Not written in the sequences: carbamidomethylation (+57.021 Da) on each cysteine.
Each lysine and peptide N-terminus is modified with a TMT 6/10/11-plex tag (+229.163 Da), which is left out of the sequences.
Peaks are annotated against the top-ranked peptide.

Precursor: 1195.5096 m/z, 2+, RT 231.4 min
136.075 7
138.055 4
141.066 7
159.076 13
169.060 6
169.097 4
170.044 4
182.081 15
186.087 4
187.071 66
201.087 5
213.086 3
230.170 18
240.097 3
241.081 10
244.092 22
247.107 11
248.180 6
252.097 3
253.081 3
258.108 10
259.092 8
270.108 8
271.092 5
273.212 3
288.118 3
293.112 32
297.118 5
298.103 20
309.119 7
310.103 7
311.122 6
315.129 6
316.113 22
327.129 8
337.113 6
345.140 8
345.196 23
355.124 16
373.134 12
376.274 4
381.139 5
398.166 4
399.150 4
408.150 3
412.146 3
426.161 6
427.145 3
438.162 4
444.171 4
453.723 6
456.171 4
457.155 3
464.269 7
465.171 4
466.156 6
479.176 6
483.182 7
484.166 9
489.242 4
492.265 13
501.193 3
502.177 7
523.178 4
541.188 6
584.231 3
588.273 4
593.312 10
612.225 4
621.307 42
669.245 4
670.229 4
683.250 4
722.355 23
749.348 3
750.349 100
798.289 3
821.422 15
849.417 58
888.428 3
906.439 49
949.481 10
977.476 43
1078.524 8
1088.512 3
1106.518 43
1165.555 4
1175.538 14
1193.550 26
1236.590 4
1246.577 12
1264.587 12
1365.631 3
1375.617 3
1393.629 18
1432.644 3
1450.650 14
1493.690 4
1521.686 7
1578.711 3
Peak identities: {"750.349": "b4", "187.071": "internal EG", "849.417": "b5", "906.439": "b6", "1106.518": "b8", "977.476": "b7", "621.307": "b3", "293.112": "y2-H2O", "1193.550": "b9", "722.355": "a4", "345.196": "b1", "244.092": "internal GEG", "316.113": "internal EGE", "298.103": "internal EGE-H2O", "230.170": "cleaved tag", "1393.629": "b11", "821.422": "a5", "182.081": "y1", "1450.650": "b12", "1175.538": "b9-H2O", "159.076": "internal SA", "492.265": "b2", "1264.587": "b10", "1246.577": "b10-H2O", "373.134": "internal GEGE", "593.312": "a3", "241.081": "internal EE-H2O", "258.108": "internal GAE", "949.481": "a7", "270.108": "internal AES-H2O", "1078.524": "a8", "259.092": "internal EE", "345.140": "internal GAES", "1521.686": "b13", "136.075": "immonium Y", "141.066": "internal SA-H2O", "464.269": "a2", "169.060": "internal EG-H2O", "315.129": "internal EGAG", "311.122": "y2", "479.176": "y4-H2O", "201.087": "internal AE", "1236.590": "a10", "186.087": "internal GAG", "683.250": "y6", "1165.555": "a9", "1493.690": "a13", "1375.617": "b11-H2O", "1088.512": "b8-H2O", "1578.711": "b14", "888.428": "b6-H2O", "288.118": "internal AES", "1365.631": "a11", "1432.644": "b12-H2O", "240.097": "internal GAE-H2O"}
Candidates:
1) DFEEVGAESAEGAGEGEGEEY (prob. 99%)
PTMs: only the fixed ones | Intensity explained: 80% | Bond coverage: 17 of 20 | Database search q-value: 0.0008 | Measured neutral mass: 2389.005 Da

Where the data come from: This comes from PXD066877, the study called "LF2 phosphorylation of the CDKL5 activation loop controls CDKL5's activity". Sampled organism(s): Chlamydomonas reinhardtii. Digested with trypsin. These are HCD spectra.